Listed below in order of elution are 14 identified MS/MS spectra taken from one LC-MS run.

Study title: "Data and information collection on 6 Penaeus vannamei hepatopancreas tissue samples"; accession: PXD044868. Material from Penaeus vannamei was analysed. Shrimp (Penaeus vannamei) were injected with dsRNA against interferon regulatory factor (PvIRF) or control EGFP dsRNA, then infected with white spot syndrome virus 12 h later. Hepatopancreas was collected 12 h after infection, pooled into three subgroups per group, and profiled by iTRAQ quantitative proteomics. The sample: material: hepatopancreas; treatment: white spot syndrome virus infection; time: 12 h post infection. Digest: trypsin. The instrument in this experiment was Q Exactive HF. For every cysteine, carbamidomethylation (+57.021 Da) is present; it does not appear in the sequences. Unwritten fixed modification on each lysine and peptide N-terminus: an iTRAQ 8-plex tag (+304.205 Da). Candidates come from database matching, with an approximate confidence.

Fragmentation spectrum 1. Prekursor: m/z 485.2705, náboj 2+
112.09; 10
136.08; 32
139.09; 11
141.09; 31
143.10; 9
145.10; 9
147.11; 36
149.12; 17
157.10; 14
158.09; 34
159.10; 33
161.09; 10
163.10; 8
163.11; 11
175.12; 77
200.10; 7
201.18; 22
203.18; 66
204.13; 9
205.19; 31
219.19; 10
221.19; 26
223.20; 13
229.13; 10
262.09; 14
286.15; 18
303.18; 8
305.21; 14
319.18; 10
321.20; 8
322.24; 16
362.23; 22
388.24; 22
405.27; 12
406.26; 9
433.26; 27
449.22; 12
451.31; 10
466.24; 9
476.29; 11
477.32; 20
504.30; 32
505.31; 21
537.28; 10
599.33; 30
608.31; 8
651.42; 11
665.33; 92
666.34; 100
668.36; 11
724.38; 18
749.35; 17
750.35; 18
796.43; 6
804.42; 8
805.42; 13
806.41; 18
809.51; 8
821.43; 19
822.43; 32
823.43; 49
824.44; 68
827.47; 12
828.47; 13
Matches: {"GAAYGAR": "99%"}
Elemental formula: C35[13C]7H68N13[15N]O12
Calculated mass: 968.5346 Da
Matched intensity: 24%
Stretches of unproven order: none
Assigned peaks: 112.09: R-NH3 immonium | 136.08: Y immonium | 158.09: y_1-NH3 | 175.12: y_1 | 229.13: y_2-NH3 | 286.15: y_3-NH3 | 303.18: y_3 | 362.23: b_1 | 405.27: a_2 | 433.26: b_2 | 449.22: y_4-NH3 | 466.24: y_4 | 504.30: b_3 | 537.28: y_5 | 608.31: y_6 | 724.38: b_5

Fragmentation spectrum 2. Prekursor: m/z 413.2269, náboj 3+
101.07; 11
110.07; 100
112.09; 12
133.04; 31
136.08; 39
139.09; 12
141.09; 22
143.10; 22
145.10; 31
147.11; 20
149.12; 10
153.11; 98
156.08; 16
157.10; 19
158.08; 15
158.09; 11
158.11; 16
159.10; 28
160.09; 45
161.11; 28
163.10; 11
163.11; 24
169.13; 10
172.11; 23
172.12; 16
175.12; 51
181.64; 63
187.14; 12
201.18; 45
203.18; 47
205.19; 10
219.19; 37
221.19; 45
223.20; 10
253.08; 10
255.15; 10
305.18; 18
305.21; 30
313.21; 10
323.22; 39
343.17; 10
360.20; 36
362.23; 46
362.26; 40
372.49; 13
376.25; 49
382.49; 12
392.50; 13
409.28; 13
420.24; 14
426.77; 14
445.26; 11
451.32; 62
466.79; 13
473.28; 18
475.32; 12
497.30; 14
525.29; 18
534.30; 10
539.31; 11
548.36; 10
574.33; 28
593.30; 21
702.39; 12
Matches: {"ACGATIANR": "90%"}
Elemental formula: C43[13C]7H88N17[15N]O16S
Calculated mass: 1236.6552 Da
Matched intensity: 17%
Stretches of unproven order: A7-N8
Assigned peaks: 112.09: R-NH3 immonium | 133.04: C(cam) immonium | 158.09: y_1-NH3 | 175.12: y_1 | 343.17: y_3-NH3 | 360.20: y_3 | 376.25: b_1 | 473.28: y_4 | 574.33: y_5 | 593.30: b_3 | 702.39: y_7

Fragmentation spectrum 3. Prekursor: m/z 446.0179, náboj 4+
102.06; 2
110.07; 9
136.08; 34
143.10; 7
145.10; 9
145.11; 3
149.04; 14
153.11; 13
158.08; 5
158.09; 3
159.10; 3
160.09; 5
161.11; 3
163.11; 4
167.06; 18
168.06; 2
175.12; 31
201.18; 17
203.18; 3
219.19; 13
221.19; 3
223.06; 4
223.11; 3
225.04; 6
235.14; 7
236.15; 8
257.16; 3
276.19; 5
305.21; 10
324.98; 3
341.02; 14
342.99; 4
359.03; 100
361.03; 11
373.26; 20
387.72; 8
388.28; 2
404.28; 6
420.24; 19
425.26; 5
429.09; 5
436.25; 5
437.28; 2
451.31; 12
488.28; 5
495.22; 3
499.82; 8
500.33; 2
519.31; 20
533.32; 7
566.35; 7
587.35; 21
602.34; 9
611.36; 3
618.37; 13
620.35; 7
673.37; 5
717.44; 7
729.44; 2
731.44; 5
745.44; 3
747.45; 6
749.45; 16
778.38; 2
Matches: {"DLSYKDK": "99%"}
Elemental formula: C59[13C]21H133N18[15N]3O23
Calculated mass: 1780.0499 Da
Matched intensity: 18%
Stretches of unproven order: none
Assigned peaks: 136.08: Y immonium | 305.21: tag ion | 420.24: b_1 | 451.31: y_1 | 499.82: y_3^2+ | 533.32: b_2 | 566.35: y_2 | 602.34: b_3-H2O | 620.35: b_3

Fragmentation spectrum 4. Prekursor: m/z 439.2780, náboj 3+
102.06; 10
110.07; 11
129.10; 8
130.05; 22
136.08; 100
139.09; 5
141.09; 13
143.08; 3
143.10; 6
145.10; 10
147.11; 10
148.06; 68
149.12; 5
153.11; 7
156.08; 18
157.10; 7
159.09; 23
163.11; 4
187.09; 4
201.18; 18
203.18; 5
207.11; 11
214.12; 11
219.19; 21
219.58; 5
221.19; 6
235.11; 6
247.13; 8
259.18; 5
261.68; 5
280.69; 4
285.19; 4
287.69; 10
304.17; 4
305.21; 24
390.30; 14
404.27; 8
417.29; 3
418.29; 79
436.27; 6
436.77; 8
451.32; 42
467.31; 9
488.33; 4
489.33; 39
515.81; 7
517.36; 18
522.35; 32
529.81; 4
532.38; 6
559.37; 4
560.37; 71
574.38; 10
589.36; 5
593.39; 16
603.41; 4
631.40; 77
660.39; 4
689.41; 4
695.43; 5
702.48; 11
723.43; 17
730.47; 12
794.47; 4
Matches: {"LAAYAAK": "99%"}
Elemental formula: C47[13C]14H102N14[15N]2O15
Calculated mass: 1314.8121 Da
Matched intensity: 45%
Stretches of unproven order: none
Assigned peaks: 136.08: Y immonium | 143.08: internal AA | 207.11: internal AY-CO | 235.11: internal AY | 261.68: y_2^2+ | 390.30: a_1 | 418.29: b_1 | 451.32: y_1 | 489.33: b_2 | 522.35: y_2 | 532.38: a_3 | 560.37: b_3 | 593.39: y_3 | 695.43: a_4 | 723.43: b_4 | 794.47: b_5

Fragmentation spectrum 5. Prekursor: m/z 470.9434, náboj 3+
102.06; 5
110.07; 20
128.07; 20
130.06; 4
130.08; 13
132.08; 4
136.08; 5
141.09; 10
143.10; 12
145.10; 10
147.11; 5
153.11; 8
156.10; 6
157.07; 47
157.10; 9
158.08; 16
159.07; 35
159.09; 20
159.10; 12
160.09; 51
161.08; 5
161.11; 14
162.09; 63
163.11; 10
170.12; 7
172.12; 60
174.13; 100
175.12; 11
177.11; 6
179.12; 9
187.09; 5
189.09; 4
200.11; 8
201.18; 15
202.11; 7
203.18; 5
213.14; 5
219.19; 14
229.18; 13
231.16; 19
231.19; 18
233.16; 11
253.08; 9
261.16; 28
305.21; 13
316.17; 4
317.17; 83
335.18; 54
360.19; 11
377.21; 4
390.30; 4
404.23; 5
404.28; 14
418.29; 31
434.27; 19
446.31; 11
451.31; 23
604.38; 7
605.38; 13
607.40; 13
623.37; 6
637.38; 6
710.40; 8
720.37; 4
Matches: {"LWPSGDK": "90%"}
Elemental formula: C51[13C]14H103N15[15N]2O17
Calculated mass: 1409.8128 Da
Matched intensity: 10%
Stretches of unproven order: G5-D6
Assigned peaks: 159.09: W immonium | 390.30: a_1 | 404.23: y_5^2+ | 418.29: b_1 | 451.31: y_1 | 604.38: b_2 | 623.37: y_3 | 710.40: y_4

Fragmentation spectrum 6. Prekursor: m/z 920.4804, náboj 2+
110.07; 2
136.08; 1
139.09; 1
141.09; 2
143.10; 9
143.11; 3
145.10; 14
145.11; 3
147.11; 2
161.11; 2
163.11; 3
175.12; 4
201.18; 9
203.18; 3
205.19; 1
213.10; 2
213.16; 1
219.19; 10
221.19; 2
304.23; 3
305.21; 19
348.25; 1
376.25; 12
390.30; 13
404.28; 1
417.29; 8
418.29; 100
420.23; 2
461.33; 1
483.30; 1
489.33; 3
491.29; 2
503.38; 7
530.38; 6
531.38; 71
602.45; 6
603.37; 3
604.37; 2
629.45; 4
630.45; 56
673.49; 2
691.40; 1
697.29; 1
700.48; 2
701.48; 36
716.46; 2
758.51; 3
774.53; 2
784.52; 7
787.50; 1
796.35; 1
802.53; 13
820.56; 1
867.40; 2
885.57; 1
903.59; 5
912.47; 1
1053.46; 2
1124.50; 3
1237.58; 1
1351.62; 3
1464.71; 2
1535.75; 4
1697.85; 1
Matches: {"AINLAGEAVSSCSTR": "90%"}
Elemental formula: C68[13C]7H130N23[15N]O27S
Calculated mass: 1838.9463 Da
Matched intensity: 13%
Stretches of unproven order: G6-E7, S10-T14
Assigned peaks: 175.12: y_1 | 305.21: tag ion | 348.25: a_1 | 376.25: b_1 | 461.33: a_2 | 489.33: b_2 | 603.37: b_3 | 697.29: y_6 | 716.46: b_4 | 787.50: b_5 | 796.35: y_7 | 867.40: y_8 | 1053.46: y_10 | 1124.50: y_11 | 1237.58: y_12 | 1351.62: y_13 | 1464.71: y_14

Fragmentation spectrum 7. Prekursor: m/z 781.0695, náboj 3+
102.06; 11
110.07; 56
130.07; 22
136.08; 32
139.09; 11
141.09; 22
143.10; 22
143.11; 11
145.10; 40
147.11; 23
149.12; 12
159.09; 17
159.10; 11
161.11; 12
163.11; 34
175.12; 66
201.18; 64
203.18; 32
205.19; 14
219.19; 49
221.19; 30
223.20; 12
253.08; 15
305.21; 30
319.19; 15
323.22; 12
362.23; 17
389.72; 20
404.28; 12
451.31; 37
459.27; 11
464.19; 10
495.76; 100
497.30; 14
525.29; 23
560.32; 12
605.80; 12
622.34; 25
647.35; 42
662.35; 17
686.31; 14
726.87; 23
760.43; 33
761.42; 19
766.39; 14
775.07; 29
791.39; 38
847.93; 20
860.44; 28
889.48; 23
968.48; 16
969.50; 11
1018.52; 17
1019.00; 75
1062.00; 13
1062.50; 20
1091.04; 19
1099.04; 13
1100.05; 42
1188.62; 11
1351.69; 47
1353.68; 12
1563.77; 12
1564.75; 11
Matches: {"TTDRPDYGLEELSTANVR": "99%"}
Elemental formula: C92[13C]7H161N28[15N]O36
Calculated mass: 2340.1864 Da
Matched intensity: 41%
Stretches of unproven order: T2-D3, P5-D6, A15-V17
Assigned peaks: 102.06: E immonium | 136.08: Y immonium | 175.12: y_1 | 389.72: b_4^2+ | 459.27: y_4 | 495.76: b_6^2+ | 560.32: y_5 | 605.80: b_8^2+ | 622.34: b_3 | 647.35: y_6 | 662.35: b_9^2+ | 726.87: b_10^2+ | 760.43: y_7 | 775.07: precursor-H2O^3+ | 791.39: b_11^2+ | 847.93: b_12^2+ | 860.44: y_15^2+ | 889.48: y_8 | 968.48: y_17^2+ | 1018.52: y_9 | 1188.62: y_11 | 1351.69: y_12 | 1563.77: y_14 | 1564.75: b_11-NH3

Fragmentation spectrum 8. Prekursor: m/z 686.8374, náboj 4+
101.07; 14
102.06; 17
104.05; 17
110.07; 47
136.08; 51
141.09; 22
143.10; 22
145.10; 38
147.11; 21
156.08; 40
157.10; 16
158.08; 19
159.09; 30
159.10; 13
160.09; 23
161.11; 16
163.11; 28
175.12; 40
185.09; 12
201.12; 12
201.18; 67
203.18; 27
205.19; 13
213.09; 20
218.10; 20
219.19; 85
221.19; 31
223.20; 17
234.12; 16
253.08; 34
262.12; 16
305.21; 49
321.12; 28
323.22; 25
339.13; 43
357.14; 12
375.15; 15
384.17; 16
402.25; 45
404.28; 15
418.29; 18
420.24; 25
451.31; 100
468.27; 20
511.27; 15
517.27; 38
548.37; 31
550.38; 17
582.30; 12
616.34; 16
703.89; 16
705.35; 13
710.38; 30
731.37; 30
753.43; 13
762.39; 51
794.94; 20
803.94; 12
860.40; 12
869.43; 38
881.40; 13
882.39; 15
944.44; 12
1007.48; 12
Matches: {"YGGQFPSRPDNVDFEDVDGVAR": "99%"}
Elemental formula: C113[13C]7H178N33[15N]O40
Calculated mass: 2743.3145 Da
Matched intensity: 26%
Stretches of unproven order: G2-Q4, P6-D10, V12-D13, G19-A21
Assigned peaks: 101.07: Q immonium | 102.06: E immonium | 136.08: Y immonium | 175.12: y_1 | 402.25: y_4 | 468.27: b_1 | 517.27: y_5 | 616.34: y_6 | 705.35: b_10^2+ | 710.38: b_4 | 731.37: y_7 | 762.39: b_11^2+ | 860.40: y_8 | 869.43: b_13^2+ | 944.44: y_17^2+ | 1007.48: y_9

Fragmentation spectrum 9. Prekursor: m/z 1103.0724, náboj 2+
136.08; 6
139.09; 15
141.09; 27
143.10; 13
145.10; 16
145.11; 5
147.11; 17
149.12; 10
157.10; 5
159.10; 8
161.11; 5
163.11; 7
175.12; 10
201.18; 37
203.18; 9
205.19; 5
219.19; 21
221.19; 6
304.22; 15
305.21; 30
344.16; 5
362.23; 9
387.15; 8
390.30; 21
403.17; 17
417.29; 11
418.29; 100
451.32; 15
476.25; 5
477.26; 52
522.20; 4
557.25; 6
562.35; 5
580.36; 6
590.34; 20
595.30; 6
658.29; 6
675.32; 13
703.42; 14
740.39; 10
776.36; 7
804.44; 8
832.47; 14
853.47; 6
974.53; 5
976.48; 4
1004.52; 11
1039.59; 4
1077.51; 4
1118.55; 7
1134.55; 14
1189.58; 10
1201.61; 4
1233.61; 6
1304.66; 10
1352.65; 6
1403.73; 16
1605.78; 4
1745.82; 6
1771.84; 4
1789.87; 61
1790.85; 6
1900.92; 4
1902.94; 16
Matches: {"GDLLEGDNAYLCEK": "99%"}
Elemental formula: C81[13C]14H153N23[15N]2O32S
Calculated mass: 2204.1245 Da
Matched intensity: 23%
Stretches of unproven order: G6-D7
Assigned peaks: 136.08: Y immonium | 362.23: b_1 | 451.32: y_1 | 477.26: b_2 | 562.35: a_3 | 580.36: y_2 | 590.34: b_3 | 703.42: b_4 | 740.39: y_3 | 832.47: b_5 | 853.47: y_4 | 1004.52: b_7 | 1118.55: b_8 | 1189.58: b_9 | 1201.61: y_7 | 1352.65: b_10

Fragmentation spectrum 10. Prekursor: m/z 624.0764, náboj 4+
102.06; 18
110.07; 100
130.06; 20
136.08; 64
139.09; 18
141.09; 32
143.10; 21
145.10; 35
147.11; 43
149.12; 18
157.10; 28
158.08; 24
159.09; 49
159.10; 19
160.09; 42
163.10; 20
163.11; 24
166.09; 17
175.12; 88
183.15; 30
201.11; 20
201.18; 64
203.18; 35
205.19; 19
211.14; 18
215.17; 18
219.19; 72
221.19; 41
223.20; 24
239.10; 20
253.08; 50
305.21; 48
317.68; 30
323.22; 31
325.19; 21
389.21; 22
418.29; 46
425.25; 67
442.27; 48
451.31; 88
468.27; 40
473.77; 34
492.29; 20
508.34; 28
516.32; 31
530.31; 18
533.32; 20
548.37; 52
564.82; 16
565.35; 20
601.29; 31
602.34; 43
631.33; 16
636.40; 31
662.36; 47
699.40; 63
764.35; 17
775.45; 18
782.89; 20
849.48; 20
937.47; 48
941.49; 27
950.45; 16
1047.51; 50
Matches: {"HPPVNPICNLPSVYPDVDR": "99%"}
Elemental formula: C104[13C]7H173N30[15N]O32S
Calculated mass: 2492.2789 Da
Matched intensity: 27%
Stretches of unproven order: P2-N5, C8-L10, S12-V13, P15-D16, V17-D18
Assigned peaks: 110.07: H immonium | 136.08: Y immonium | 175.12: y_1 | 325.19: internal NPI | 389.21: y_3 | 425.25: b_5^2+ | 442.27: b_1 | 473.77: b_6^2+ | 530.31: b_7^2+ | 601.29: y_5 | 764.35: y_6 | 849.48: b_5 | 950.45: y_8 | 1047.51: y_9

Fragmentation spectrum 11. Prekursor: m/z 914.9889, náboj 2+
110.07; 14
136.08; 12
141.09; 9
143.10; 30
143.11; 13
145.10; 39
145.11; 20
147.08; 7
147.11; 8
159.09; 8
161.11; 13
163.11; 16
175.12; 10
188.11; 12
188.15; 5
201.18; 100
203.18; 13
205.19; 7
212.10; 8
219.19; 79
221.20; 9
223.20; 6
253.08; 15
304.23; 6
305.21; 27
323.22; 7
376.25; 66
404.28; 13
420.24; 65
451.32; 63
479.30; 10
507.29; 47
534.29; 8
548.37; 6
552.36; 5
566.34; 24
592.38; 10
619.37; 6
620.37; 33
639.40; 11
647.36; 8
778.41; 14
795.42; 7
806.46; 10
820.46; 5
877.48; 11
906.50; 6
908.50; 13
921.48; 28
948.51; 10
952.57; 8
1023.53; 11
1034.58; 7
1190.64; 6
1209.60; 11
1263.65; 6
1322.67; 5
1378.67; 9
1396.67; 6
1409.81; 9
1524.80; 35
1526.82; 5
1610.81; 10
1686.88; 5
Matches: {"AMLWDLNDDK": "99%"}
Elemental formula: C67[13C]14H129N19[15N]2O24S
Calculated mass: 1827.9650 Da
Matched intensity: 36%
Stretches of unproven order: N7-D8
Assigned peaks: 159.09: W immonium | 305.21: tag ion | 376.25: b_1 | 451.32: y_1 | 479.30: a_2 | 507.29: b_2 | 566.34: y_2 | 592.38: a_3 | 620.37: b_3 | 795.42: y_4 | 806.46: b_4 | 908.50: y_5 | 921.48: b_5 | 1023.53: y_6 | 1034.58: b_6 | 1209.60: y_7 | 1263.65: b_8 | 1322.67: y_8 | 1378.67: b_9

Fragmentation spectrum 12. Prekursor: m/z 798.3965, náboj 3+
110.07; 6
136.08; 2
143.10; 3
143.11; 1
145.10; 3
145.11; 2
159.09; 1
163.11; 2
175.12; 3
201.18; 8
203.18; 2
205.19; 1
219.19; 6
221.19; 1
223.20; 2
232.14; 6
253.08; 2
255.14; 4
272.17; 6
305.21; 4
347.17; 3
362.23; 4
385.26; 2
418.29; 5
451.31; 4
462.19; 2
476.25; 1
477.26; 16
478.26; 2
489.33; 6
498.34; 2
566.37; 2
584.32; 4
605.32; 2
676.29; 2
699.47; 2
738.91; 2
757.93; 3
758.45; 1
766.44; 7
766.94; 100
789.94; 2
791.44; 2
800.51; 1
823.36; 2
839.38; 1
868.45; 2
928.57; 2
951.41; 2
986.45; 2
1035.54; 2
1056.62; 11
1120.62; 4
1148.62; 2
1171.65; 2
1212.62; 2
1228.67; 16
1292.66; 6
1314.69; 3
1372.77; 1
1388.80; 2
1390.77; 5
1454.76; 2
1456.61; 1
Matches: {"LAPITHDDFQQFVDDDGR": "99%"}
Elemental formula: C98[13C]7H157N28[15N]O35
Calculated mass: 2392.1602 Da
Matched intensity: 15%
Stretches of unproven order: P3-I4, V13-D14
Assigned peaks: 110.07: H immonium | 175.12: y_1 | 232.14: y_2 | 347.17: y_3 | 418.29: b_1 | 462.19: y_4 | 489.33: b_2 | 584.32: b_8^2+ | 676.29: y_6 | 699.47: b_4 | 800.51: b_5 | 823.36: y_7 | 951.41: y_8 | 1314.69: b_9 | 1456.61: y_12
Likely co-fragmented peptide: GDGASM[+15.9949]FILLPR (2+), giving 272.17: y_2 | 385.26: y_3 | 477.26: b_2 | 498.34: y_4 | 605.32: b_4 | 839.38: b_6 | 986.45: b_7 | 1120.62: y_10 | 1212.62: b_9

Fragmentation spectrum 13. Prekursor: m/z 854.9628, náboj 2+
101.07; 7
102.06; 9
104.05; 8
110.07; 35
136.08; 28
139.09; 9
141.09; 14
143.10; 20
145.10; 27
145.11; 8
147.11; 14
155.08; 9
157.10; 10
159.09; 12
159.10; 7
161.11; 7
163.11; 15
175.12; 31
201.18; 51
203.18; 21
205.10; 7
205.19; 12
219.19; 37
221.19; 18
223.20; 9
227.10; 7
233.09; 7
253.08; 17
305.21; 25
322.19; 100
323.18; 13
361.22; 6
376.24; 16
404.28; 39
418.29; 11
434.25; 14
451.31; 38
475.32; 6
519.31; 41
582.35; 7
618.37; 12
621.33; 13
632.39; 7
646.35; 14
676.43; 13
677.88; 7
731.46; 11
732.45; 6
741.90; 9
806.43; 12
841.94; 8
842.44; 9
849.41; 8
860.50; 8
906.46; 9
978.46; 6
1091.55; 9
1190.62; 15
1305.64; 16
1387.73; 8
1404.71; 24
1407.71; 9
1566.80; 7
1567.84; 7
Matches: {"VDVLENQAVDFR": "99%"}
Elemental formula: C68[13C]7H121N20[15N]O24
Calculated mass: 1707.9099 Da
Matched intensity: 32%
Stretches of unproven order: N6-D10
Assigned peaks: 101.07: Q immonium | 102.06: E immonium | 175.12: y_1 | 322.19: y_2 | 404.28: b_1 | 519.31: b_2 | 618.37: b_3 | 731.46: b_4 | 849.41: y_7 | 860.50: b_5 | 978.46: y_8 | 1091.55: y_9 | 1190.62: y_10 | 1305.64: y_11 | 1387.73: b_10

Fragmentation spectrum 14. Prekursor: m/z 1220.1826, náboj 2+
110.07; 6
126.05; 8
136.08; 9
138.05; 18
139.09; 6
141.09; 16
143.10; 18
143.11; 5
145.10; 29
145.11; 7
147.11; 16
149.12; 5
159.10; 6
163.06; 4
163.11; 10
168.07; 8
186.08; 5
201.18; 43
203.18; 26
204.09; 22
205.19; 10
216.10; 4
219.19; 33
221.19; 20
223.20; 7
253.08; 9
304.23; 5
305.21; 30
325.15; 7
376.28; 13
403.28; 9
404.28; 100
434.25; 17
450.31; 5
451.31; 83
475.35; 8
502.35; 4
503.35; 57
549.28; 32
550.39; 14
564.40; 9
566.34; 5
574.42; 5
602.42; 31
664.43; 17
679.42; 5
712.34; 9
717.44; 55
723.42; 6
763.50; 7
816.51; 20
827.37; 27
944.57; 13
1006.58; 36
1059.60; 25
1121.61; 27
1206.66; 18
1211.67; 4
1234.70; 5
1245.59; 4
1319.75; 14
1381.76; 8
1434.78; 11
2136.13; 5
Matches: {"VVVDVQDFINGGEVNVK": "99%"}
Elemental formula: C95[13C]14H179N27[15N]2O33
Calculated mass: 2438.3630 Da
Matched intensity: 47%
Stretches of unproven order: G11-E13
Assigned peaks: 376.28: a_1 | 404.28: b_1 | 451.31: y_1 | 475.35: a_2 | 503.35: b_2 | 550.39: y_2 | 574.42: a_3 | 602.42: b_3 | 664.43: y_3 | 717.44: b_4 | 763.50: y_4 | 816.51: b_5 | 944.57: b_6 | 1006.58: y_7 | 1059.60: b_7 | 1206.66: b_8 | 1211.67: precursor-NH3^2+ | 1319.75: b_9